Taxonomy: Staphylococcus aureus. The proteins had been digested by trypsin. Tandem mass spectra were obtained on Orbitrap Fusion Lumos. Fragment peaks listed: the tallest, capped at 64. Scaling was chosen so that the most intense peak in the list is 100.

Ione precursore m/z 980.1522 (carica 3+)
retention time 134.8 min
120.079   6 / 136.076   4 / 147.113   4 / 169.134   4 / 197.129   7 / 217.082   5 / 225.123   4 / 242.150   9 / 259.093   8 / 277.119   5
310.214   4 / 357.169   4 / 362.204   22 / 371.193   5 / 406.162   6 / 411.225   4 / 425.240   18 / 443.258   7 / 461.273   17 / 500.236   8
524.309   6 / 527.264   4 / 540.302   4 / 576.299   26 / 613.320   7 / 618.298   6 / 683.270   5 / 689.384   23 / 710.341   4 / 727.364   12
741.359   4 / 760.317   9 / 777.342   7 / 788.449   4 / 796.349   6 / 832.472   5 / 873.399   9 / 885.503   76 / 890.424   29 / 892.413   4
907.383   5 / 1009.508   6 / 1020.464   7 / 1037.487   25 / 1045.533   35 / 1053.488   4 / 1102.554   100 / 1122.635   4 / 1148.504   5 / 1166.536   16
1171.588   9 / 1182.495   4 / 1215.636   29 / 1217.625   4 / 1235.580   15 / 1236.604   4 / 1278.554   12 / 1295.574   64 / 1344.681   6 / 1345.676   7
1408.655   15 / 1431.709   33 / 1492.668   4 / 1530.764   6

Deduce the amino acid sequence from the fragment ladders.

Precursor m/z = 980.1522, charge = 3+, neutral mass = 2937.435 Da.

From a start of water plus a proton (19.018), the y ions read from the C-terminal end:
y1 147.113: +128.095 = K
y3 362.204: +215.091 = tentatively N + T, or Q + S, order unknown
y4 461.273: +99.069 = V
y5 576.299: +115.026 = D
y6 689.384: +113.085 = L/I
y7 788.449: +99.065 = V
y8 885.503: +97.054 = P
y9 1045.533: +160.030 = C(+57.02)
y10 1102.554: +57.021 = G
y11 1215.636: +113.082 = L/I
y12 1344.681: +129.045 = E
y13 1431.709: +87.028 = S
Mass difference, last y ion to MH+: 1506.73 = a gap, left open

Starting from a proton (1.007), the b series reads from the N-terminus:
b2 242.150: +241.143 = tentatively L/I + Q, order unknown
b3 371.193: +129.043 = E
b4 500.236: +129.043 = E
b5 613.320: +113.084 = L/I
b6 727.364: +114.044 = N
b7 890.424: +163.060 = Y
b8 1037.487: +147.063 = F
b9 1166.536: +129.049 = E
b10 1295.574: +129.038 = E
b11 1408.655: +113.081 = L/I

Between the cleavages of b 1408.655 and y 1431.709, by the precursor mass: 99.09 = V

Combined: (241.143 Da)EELNYFEELVSELGC[Carbamidomethyl]PVLDV(215.091 Da)K. These steps give only the mass of each gap. Read L as L or I.

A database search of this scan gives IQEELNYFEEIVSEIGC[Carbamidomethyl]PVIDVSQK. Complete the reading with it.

Gap 241.143 -> IQ (241.143)
Gap 215.091 -> SQ (215.091)
Peptide mass: 2937.432 Da (calculated).

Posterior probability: 0.99
Peak labels:
m/z 1102.554: y_10
m/z 885.503: y_8
m/z 1295.574: b_10
m/z 1045.533: y_9
m/z 1431.709: y_13
m/z 890.424: b_7
m/z 1215.636: y_11
m/z 576.299: y_5
m/z 1037.487: b_8
m/z 689.384: y_6
m/z 362.204: y_3
m/z 425.240: int(PVID)
m/z 461.273: y_4
m/z 1166.536: b_9
m/z 1408.655: b_11
m/z 1278.554: b_10-17
m/z 727.364: b_6
m/z 873.399: b_7-17
m/z 242.150: b_2
m/z 259.093: int(EE)
m/z 500.236: b_4
m/z 613.320: b_5
m/z 1020.464: b_8-17
m/z 1345.676: y_12 isotope
m/z 197.129: int(PV)
m/z 443.258: y_8^2
m/z 1344.681: y_12
m/z 120.079: immonium F
m/z 406.162: int(FEE)
m/z 524.309: int(PVIDV)
m/z 277.119: int(FE)
m/z 371.193: b_3
m/z 217.082: int(SE)
m/z 147.113: y_1
m/z 169.134: int(PV-28)
m/z 310.214: int(PVI)
m/z 788.449: y_7
m/z 710.341: b_6-17
m/z 225.123: b_2-17
m/z 136.076: immonium Y